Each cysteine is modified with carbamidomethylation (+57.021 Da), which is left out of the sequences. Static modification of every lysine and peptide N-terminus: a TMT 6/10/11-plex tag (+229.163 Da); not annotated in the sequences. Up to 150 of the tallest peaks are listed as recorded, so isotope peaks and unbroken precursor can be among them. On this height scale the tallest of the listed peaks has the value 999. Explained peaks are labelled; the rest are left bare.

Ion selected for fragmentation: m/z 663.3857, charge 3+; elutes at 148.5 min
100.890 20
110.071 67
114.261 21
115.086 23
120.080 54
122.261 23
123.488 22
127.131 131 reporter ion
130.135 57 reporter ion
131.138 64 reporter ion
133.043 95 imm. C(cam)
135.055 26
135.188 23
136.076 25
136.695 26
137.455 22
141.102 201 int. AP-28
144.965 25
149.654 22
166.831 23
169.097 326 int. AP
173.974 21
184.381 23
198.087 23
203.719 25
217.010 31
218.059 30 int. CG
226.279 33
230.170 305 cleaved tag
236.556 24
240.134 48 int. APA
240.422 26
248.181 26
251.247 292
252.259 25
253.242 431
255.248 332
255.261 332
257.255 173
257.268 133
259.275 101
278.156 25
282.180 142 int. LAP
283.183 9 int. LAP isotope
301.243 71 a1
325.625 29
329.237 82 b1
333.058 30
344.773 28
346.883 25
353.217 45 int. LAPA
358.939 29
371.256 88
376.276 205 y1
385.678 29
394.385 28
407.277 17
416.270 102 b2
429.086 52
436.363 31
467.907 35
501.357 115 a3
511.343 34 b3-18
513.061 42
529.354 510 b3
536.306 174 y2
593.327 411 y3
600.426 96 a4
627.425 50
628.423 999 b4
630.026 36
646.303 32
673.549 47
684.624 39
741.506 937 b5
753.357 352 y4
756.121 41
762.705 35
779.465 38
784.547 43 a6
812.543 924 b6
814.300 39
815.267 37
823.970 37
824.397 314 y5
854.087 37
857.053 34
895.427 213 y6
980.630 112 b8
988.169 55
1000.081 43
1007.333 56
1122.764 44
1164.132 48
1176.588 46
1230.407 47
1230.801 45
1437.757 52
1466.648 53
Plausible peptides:
#1 VSLVLAPALAACGCK [0.99]
PTMs: only the fixed ones; Mass error: -0.6 ppm; Matched intensity: 64%; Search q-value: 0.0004; Taxon: Cyprinodon variegatus; Stretches of unproven order: P7-A8

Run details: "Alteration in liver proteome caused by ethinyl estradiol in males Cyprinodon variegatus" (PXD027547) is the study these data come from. Origin (species): Cyprinodon variegatus. The sample: run type: fraction series; material: liver; sex: male; TMT mix: 5 ethinyl estradiol 100 ng/L pools and 5 solvent control (DMSO) pools; time: 7 days exposure. The proteins underwent trypsin digestion. Instrument: LTQ Orbitrap Elite.